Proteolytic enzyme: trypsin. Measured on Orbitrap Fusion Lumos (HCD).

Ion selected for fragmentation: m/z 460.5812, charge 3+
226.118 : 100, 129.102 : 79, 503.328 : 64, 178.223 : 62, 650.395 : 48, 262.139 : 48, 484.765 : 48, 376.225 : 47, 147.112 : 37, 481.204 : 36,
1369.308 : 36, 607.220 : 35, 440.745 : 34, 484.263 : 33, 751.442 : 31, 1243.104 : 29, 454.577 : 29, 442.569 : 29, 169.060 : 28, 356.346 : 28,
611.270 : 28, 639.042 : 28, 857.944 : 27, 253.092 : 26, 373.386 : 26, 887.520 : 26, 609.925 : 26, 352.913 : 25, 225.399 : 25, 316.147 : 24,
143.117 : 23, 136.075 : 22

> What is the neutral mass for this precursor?
Take the m/z, subtract 1.00728, multiply what remains by 3, and you get 1378.722 Da.

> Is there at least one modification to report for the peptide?
No, there is none to report.

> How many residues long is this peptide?
13 residues.

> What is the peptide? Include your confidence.
QGGGISETFTVRK
Certainty: secure, 99%

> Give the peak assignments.
ion	m/z
y1	147.112
y4	503.328
y5	650.395
y6	751.442
y6 2+	376.225
y7 2+	440.745
y8 2+	484.263
y1-H2O	129.102
b2-NH3	169.060
b7-H2O	611.270
precursor-H2O 3+	454.577

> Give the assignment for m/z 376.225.
That's y6 2+ at m/z 376.225, in other words the last 6 residues (TFTVRK), charge 2+.

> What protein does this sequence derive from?
Large ribosomal subunit protein bL19 (rplS, A0QV42), residues 50 to 62.

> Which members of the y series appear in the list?
y1, y4, y5, y6, y7 and y8.

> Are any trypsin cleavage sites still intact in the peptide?
Total missed: 1 (after R12).